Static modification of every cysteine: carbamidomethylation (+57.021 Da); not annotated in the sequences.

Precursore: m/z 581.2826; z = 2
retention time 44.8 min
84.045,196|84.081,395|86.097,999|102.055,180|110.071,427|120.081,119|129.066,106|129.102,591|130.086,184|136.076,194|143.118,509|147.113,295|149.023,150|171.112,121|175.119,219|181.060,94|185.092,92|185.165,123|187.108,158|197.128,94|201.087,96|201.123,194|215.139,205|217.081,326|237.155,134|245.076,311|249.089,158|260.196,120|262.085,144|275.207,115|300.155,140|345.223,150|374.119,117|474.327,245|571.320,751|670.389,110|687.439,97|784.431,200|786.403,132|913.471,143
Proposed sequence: M[Oxidation]TENVPELGR (0.99)
Molecular formula: C47H80N14O18S; Calculated mass: 1160.5496 Da; Mass error: +0.9 ppm; Explained intensity: 37%; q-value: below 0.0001; From protein: Putative guanine nucleotide-binding protein beta 1, 4 (G protein beta1, 4) (G4VTR5); Position in protein: 65-74; Taxon: Schistosoma mansoni
Marked peaks: 84.045 immonium E-H2O | 86.097 immonium L/I | 102.055 immonium E | 175.119 y1+ | 185.092 b2-CH4SO+ | 249.089 b2+ | 300.155 ELG internal | 345.223 y3+ | 571.320 y5+ | 670.389 y6+ | 784.431 y7+ | 913.471 y8+

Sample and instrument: The sample was obtained from Schistosoma mansoni. Sample details: material: male head; time: adult, 45 days after mouse infection; sex: male. The protease here was trypsin.